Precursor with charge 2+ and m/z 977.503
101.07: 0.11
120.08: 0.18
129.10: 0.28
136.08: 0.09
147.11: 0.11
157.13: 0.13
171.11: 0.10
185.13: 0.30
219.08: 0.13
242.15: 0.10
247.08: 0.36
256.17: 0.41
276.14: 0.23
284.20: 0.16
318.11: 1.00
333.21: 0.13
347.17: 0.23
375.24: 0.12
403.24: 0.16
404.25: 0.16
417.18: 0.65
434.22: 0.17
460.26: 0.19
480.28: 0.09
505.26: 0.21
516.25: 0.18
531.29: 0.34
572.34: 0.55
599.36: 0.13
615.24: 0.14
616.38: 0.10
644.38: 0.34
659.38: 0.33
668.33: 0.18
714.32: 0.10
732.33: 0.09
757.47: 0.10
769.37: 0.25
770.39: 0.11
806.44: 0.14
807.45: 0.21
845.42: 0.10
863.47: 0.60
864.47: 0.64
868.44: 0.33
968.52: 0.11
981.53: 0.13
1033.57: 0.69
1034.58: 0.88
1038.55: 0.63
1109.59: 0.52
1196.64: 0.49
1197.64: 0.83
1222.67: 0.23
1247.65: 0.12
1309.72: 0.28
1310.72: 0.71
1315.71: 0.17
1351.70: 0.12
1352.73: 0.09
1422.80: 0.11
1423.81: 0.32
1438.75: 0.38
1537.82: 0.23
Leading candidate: DMAVVSEIAGIVTYAGETK - 99%
Molecular formula: C85H140N20O30S
Explained intensity: 36%
Bonds covered: 14 of 18
Species: Nitratidesulfovibrio vulgaris
Order not shown by the fragments: D1-M2, S6-E7, G16-T18
Fragment ions: 147.11 y1+ +K, 434.22 y4+ +GET, 505.26 y5+ +A, 668.33 y6+ +Y, 769.37 y7+ +T, 868.44 y8+ +V, 981.53 y9+ +I, 1038.55 y10+ +G, 1109.59 y11+ +A, 1222.67 y12+ +I, 1438.75 y14+ +SE, 1537.82 y15+ +V, 247.08 b2+ +DM, 318.11 b3+ +A, 417.18 b4+ +V, 516.25 b5+ +V, 732.33 b7+ +SE, 845.42 b8+ +I, 129.10 y1-H2O+, 219.08 a2+, 242.15 int. IAG, 136.08 imm. Y
Further peaks fit a co-eluting peptide: ALAFQILYGLGFSPAASVK [z=2] - 185.13 b2+, 256.17 b3+, 333.21 y3+, 403.24 b4+, 404.25 y4+, 531.29 b5+, 572.34 y6+, 644.38 b6+, 659.38 y7+, 806.44 y8+, 863.47 y9+, 1033.57 y11+, 1196.64 y12+, 1309.72 y13+, 1422.80 y14+

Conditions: Organisms in this study: Nitratidesulfovibrio vulgaris str. Hildenborough and Methanococcus maripaludis S2. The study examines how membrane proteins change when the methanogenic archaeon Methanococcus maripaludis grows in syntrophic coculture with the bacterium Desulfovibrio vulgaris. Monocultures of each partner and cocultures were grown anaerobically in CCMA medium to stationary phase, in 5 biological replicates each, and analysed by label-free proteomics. Cleavage enzyme: trypsin. Peptides were fragmented with HCD and the spectra were recorded on Orbitrap Exploris 480.